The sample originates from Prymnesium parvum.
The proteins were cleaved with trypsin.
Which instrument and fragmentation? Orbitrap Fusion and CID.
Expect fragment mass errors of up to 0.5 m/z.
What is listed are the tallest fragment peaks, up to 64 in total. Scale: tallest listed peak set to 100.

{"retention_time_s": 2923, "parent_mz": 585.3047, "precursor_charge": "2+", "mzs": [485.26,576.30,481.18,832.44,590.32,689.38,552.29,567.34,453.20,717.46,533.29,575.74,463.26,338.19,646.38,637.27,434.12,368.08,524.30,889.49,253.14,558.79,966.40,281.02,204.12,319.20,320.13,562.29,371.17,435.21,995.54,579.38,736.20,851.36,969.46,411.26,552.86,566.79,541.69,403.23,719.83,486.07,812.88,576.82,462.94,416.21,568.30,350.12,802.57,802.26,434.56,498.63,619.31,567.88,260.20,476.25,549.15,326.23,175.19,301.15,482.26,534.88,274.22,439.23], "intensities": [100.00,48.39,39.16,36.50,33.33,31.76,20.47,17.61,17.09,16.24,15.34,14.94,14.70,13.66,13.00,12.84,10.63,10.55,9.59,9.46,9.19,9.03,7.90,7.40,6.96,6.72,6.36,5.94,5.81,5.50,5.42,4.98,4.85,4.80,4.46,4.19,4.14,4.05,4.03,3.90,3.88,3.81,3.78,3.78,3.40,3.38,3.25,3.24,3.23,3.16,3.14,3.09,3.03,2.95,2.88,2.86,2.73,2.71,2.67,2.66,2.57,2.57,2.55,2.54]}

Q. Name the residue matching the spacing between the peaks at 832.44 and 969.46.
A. The step is 137.02; histidine (H) has residue mass 137.06 and matches it.

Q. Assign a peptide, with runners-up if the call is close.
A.
1. SLHDAIC(cam)VVR: highly likely

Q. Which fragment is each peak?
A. 175.19 [y1 +R], 274.22 [y2 +V], 533.29 [y4 +C(cam)V], 646.38 [y5 +I], 717.46 [y6 +A], 832.44 [y7 +D], 969.46 [y8 +H], 485.26 [y8^2], 338.19 [b3 +SLH], 453.20 [b4 +D], 524.30 [b5 +A], 637.27 [b6 +I], 995.54 [b9 +C(cam)VV], 619.31 [b6-H2O], 576.30 [parent-H2O^2]

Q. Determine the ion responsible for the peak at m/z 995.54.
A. The m/z 995.54 peak is b9, meaning the first 9 residues (SLHDAICVV), charge 1+.

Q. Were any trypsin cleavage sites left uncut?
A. The peptide contains none.

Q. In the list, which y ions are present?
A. y1, y2, y4, y5, y6, y7 and y8.